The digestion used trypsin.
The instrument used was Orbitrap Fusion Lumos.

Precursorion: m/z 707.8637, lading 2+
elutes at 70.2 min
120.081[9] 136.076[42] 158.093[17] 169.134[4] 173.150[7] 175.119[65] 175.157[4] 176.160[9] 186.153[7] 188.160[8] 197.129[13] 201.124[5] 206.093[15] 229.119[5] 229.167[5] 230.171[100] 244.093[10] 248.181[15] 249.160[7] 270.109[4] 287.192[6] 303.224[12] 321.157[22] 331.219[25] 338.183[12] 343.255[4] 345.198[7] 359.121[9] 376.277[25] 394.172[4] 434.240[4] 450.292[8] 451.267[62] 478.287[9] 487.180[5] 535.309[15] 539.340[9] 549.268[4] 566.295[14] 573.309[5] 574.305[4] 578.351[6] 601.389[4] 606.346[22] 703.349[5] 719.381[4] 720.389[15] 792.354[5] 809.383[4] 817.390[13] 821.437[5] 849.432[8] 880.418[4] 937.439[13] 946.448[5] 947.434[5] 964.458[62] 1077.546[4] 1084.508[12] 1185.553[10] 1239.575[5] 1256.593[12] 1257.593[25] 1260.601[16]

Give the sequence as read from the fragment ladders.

Neutral mass 1413.713 Da (precursor m/z 707.8637, 2+).

y ladder as read from the C-terminus, with water plus a proton (19.018) as the base:
y1 175.119: +156.101 = R
y2 338.183: +163.064 = Y
y3 451.267: +113.084 = L/I
y4 566.295: +115.028 = D
y6 809.383: +243.088 = possibly D + Q, or E + N, or G + W (order not shown)
y7 880.418: +71.035 = A
y8 937.439: +57.021 = G
y9 1084.508: +147.069 = F
Between the last y ion and the whole peptide (MH+): 330.21 = T with the terminal +229.16

Stepping through the b ions from the N-terminus, beginning from a proton (1.007):
b1 331.219: +330.212 = T with the terminal +229.16
b2 478.287: +147.068 = F
b3 535.309: +57.022 = G
b4 606.346: +71.037 = A
b5 720.389: +114.043 = N
b6 849.432: +129.043 = E
b7 964.458: +115.026 = D
b8 1077.546: +113.088 = L/I
Spacing between the final b ion and MH+ minus water: 319.16 = possibly R + Y (order not shown)

Sequence matched: (tmt)-TFGANEDIYR (theoretical mass 1413.709 Da). Note that the steps do not separate L from I.

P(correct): 99%
Fragment annotation: 120.08 imm F, 136.08 imm Y, 158.09 y1-NH3, 175.12 y1, 201.12 internal-DI-CO, 229.12 internal-DI, 230.17 cleaved tag, 244.09 internal-NE, 303.22 a1, 321.16 y2-NH3, 331.22 b1, 338.18 y2, 359.12 internal-NED, 434.24 y3-NH3, 450.29 a2, 451.27 y3, 478.29 b2, 535.31 b3, 549.27 y4-NH3, 566.30 y4, 578.35 a4, 606.35 b4, 720.39 b5, 792.35 y6-NH3, 809.38 y6, 821.44 a6, 849.43 b6, 880.42 y7, 937.44 y8, 946.45 b7-H2O, 947.43 b7-NH3, 964.46 b7, 1077.55 b8, 1084.51 y9